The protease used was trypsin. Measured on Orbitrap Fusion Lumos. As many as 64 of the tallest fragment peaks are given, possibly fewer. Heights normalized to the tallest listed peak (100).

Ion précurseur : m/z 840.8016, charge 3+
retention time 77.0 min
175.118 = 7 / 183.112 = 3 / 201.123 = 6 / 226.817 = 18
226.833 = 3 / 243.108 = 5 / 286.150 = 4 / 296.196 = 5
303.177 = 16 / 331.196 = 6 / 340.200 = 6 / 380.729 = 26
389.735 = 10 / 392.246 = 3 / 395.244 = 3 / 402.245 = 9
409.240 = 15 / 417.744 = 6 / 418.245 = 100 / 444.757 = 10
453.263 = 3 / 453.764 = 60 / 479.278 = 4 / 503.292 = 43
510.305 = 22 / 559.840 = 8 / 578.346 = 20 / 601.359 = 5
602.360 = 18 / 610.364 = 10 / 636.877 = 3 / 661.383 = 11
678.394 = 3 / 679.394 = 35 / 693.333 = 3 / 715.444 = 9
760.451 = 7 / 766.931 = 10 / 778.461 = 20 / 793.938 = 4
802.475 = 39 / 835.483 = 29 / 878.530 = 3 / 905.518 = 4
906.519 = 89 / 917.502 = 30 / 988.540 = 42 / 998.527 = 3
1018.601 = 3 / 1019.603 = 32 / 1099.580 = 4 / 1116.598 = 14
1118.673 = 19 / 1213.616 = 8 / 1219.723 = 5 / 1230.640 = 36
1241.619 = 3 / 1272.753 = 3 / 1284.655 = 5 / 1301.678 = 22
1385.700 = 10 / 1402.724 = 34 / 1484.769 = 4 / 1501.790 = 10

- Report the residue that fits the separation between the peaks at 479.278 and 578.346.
  Measured gap 99.068 versus residue mass 99.068: a match to valine (V).

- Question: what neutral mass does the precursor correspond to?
  The expression (m/z − 1.00728) × 3 evaluates to 2519.383 Da.

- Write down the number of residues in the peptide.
  Residue count: 22.

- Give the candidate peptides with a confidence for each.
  {"(+304.21)-SSVTVGALVTANQADSLVTVQR": "confident, 99%"}

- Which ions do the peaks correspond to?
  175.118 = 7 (y1) / 183.112 = 3 (int(VT-H2O)) / 201.123 = 6 (int(VT)) / 226.817 = 18 (n/a)
226.833 = 3 (n/a) / 243.108 = 5 (int(NQ)) / 286.150 = 4 (y2-NH3) / 296.196 = 5 (n/a)
303.177 = 16 (y2) / 331.196 = 6 (n/a) / 340.200 = 6 (n/a) / 380.729 = 26 (n/a)
389.735 = 10 (n/a) / 392.246 = 3 (b1) / 395.244 = 3 (n/a) / 402.245 = 9 (y3)
409.240 = 15 (n/a) / 417.744 = 6 (n/a) / 418.245 = 100 (n/a) / 444.757 = 10 (n/a)
453.263 = 3 (n/a) / 453.764 = 60 (n/a) / 479.278 = 4 (b2) / 503.292 = 43 (y4)
510.305 = 22 (n/a) / 559.840 = 8 (n/a) / 578.346 = 20 (b3) / 601.359 = 5 (n/a)
602.360 = 18 (y5) / 610.364 = 10 (n/a) / 636.877 = 3 (n/a) / 661.383 = 11 (b4-H2O)
678.394 = 3 (n/a) / 679.394 = 35 (b4) / 693.333 = 3 (n/a) / 715.444 = 9 (y6)
760.451 = 7 (b5-H2O) / 766.931 = 10 (n/a) / 778.461 = 20 (b5) / 793.938 = 4 (n/a)
802.475 = 39 (y7) / 835.483 = 29 (b6) / 878.530 = 3 (a7) / 905.518 = 4 (n/a)
906.519 = 89 (b7) / 917.502 = 30 (y8) / 988.540 = 42 (y9) / 998.527 = 3 (n/a)
1018.601 = 3 (n/a) / 1019.603 = 32 (b8) / 1099.580 = 4 (y10-NH3) / 1116.598 = 14 (y10)
1118.673 = 19 (b9) / 1213.616 = 8 (y11-NH3) / 1219.723 = 5 (b10) / 1230.640 = 36 (y11)
1241.619 = 3 (n/a) / 1272.753 = 3 (b11-H2O) / 1284.655 = 5 (y12-NH3) / 1301.678 = 22 (y12)
1385.700 = 10 (y13-NH3) / 1402.724 = 34 (y13) / 1484.769 = 4 (y14-NH3) / 1501.790 = 10 (y14)

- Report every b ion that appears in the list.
  b1, b2, b3, b4, b5, b6, b7, b8, b9 and b10.

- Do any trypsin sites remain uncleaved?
  Zero.

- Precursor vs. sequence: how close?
  We calculate m/z 840.8033, so the error is -2.0 ppm.